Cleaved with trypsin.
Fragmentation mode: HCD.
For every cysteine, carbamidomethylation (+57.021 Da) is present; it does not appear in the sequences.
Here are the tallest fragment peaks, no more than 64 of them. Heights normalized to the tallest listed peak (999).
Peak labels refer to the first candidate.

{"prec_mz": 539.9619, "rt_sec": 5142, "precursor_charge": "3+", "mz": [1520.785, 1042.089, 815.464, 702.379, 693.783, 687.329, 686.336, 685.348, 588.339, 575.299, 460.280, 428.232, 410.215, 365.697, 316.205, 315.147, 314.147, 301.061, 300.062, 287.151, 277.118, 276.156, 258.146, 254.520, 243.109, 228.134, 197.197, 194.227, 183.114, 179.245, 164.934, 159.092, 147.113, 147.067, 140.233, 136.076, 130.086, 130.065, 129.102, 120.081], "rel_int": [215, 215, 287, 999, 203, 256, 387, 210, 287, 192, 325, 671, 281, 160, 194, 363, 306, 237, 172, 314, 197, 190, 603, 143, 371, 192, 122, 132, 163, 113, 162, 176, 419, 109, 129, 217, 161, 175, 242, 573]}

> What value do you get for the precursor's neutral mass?
It is 1616.864 Da, since (m/z − 1.00728) × 3 gives that value.

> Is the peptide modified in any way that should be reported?
No, nothing to report.

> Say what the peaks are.
* 147.11 = y1 +K
* 276.16 = y2 +E
* 460.28 = y4 +AL
* 588.34 = y5 +Q
* 702.38 = y6 +N
* 815.46 = y7 +L
* 315.15 = b2 +QW
* 428.23 = b3 +L
* 575.30 = b4 +F
* 129.10 = y1-H2O
* 130.09 = y1-NH3
* 258.15 = y2-H2O
* 685.35 = y6-NH3
* 410.22 = b3-H2O
* 686.34 = b5-H2O
* 287.15 = a2
* 228.13 = int. LN
* 243.11 = int. NQ
* 277.12 = int. FE
* 314.15 = int. NQA
* 120.08 = imm(F)
* 159.09 = imm(W)

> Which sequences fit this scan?
#1 QWLFEVLNQALEK [secure, 99%]